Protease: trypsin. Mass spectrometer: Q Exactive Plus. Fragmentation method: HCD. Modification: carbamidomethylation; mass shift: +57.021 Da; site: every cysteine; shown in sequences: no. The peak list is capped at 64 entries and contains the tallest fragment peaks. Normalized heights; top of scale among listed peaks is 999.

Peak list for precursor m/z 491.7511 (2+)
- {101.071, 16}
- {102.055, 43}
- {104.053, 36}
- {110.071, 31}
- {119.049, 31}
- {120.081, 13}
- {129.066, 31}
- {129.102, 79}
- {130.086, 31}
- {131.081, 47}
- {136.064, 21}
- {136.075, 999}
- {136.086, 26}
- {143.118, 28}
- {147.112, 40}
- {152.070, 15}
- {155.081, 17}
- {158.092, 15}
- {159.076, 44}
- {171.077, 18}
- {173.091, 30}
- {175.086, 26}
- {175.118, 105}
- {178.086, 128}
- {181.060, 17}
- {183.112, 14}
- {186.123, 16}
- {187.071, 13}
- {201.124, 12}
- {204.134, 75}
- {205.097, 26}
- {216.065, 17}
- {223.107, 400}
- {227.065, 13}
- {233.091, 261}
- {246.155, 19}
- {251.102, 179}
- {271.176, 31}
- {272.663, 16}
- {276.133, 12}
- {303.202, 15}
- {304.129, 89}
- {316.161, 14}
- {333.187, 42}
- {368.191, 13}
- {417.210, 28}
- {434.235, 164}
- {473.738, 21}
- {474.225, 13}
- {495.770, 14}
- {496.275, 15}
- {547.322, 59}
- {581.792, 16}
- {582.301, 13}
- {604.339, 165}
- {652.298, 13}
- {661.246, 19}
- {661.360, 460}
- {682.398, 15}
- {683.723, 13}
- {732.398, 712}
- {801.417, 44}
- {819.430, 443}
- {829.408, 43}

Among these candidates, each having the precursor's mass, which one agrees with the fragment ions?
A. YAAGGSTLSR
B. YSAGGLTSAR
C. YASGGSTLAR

Final answer: B, YSAGGLTSAR. Number of matched b and y ions: 2 for A, 10 for B and 6 for C.

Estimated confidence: firm
Peak annotations: 101.071 int(AG-CO); 129.066 int(AG); 131.081 int(SA-CO); 136.075 imm Y; 158.092 y1-NH3+; 159.076 int(SA); 175.118 y1+; 223.107 a2+; 233.091 b2-H2O+; 246.155 y2+; 251.102 b2+; 304.129 b3-H2O+; 316.161 y3-NH3+; 333.187 y3+; 417.210 y4-NH3+; 434.235 y4+; 547.322 y5+; 604.339 y6+; 661.360 y7+; 732.398 y8+; 801.417 y9-H2O+; 819.430 y9+